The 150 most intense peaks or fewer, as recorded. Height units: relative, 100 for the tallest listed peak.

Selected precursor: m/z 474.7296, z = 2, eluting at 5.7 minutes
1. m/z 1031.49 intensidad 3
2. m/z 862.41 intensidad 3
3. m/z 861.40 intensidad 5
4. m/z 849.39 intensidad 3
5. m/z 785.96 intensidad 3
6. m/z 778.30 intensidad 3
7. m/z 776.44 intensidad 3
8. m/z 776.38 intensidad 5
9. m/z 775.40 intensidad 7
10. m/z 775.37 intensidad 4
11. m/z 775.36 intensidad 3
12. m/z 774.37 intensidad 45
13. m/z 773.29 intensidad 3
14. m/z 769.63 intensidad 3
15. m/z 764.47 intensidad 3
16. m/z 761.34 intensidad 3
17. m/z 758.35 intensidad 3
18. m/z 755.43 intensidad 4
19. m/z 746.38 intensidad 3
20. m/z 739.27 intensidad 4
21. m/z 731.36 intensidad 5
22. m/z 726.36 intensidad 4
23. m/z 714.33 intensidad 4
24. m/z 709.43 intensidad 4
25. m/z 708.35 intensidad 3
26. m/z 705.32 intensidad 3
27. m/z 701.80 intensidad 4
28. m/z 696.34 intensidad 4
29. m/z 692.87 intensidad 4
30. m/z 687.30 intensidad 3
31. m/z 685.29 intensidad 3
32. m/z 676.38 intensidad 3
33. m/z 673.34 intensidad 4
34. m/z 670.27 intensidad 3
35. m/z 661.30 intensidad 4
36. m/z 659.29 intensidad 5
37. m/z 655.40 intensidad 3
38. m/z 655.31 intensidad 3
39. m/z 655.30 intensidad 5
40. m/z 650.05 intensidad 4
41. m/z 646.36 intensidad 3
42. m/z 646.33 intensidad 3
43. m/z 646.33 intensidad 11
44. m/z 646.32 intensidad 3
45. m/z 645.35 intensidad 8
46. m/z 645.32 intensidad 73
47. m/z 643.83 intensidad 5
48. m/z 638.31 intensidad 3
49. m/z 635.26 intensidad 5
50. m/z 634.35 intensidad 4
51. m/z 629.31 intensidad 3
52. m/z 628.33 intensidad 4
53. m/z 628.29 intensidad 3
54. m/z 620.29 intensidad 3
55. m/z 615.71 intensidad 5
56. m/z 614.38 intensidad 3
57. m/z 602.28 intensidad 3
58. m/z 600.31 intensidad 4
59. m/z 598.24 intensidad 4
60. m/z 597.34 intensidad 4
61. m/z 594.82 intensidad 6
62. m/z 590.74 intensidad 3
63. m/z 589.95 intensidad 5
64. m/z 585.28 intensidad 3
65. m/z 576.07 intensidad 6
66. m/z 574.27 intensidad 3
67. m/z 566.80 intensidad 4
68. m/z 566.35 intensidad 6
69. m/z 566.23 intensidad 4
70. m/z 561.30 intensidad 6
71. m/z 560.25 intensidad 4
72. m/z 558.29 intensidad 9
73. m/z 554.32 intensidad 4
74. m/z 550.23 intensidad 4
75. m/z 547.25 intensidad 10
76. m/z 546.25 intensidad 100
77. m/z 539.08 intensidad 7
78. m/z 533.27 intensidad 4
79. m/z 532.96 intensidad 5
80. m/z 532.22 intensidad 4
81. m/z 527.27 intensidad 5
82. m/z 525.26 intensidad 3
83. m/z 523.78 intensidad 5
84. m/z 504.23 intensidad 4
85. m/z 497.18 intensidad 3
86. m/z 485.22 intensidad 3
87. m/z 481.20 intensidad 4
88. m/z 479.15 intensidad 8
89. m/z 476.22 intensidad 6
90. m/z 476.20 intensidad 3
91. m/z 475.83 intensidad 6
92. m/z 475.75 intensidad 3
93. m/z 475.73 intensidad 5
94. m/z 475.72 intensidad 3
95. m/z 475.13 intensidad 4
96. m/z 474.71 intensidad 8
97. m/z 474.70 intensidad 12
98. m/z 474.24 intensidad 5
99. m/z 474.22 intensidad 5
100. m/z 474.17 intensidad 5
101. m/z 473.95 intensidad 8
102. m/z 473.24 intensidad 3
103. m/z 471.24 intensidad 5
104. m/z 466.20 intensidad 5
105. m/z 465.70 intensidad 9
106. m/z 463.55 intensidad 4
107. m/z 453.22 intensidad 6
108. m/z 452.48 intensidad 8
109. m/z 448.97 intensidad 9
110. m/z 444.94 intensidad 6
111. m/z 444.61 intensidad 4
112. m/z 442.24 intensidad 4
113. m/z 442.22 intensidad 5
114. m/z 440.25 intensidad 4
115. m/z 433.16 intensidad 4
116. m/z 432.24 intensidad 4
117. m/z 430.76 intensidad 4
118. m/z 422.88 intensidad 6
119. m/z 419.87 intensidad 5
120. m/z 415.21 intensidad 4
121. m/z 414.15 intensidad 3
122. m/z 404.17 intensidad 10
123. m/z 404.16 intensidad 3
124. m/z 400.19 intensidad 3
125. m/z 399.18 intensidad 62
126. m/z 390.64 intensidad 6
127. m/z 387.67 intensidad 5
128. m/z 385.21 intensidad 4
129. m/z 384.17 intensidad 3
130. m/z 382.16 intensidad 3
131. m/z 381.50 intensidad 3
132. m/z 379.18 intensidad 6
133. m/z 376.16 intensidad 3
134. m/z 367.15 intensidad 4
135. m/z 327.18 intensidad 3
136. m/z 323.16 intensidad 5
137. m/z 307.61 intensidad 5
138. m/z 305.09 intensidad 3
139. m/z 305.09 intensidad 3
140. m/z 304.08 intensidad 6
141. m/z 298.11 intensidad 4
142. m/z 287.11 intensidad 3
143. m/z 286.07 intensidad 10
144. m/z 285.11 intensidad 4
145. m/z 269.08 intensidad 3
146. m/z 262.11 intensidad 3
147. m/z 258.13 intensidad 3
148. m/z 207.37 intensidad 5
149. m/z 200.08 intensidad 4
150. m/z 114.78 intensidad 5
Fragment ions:
262.11,y2 +SR
399.18,y3 +H
546.25,y4 +F
645.32,y5 +V
774.37,y6 +E
861.40,y7 +S
304.08,b3 +SSE
550.23,b5 +VF
687.30,b6 +H
286.07,b3-H2O
532.22,b5-H2O
465.70,parent-H2O 2+
400.19,y3 isotope
547.25,y4 isotope
775.36,y6 isotope
862.41,y7 isotope
Top hit: SSEVFHSR (0.99)
Modified residues: none
Chemical formula: C40H61N13O14
Calculated mass: 947.4461 Da
Precursor error: -1.5 ppm
Intensity explained: 37%
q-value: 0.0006
Order not shown by the fragments: S7-R8

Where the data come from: Taxonomy: Euglena gracilis. The sample: strain: NIES-48; material: cells; treatment: anaerobic (sealed, dark, no shaking, 2 days); medium: nitrogen-free modified Cramer-Myers medium pH 3.5; extract: K-epsilon-GG ubiquitin remnant peptide enrichment; method: timsTOF HT, 60 min gradient, DDA. The sample was digested using trypsin. Expect fragment mass errors of up to 0.5 m/z.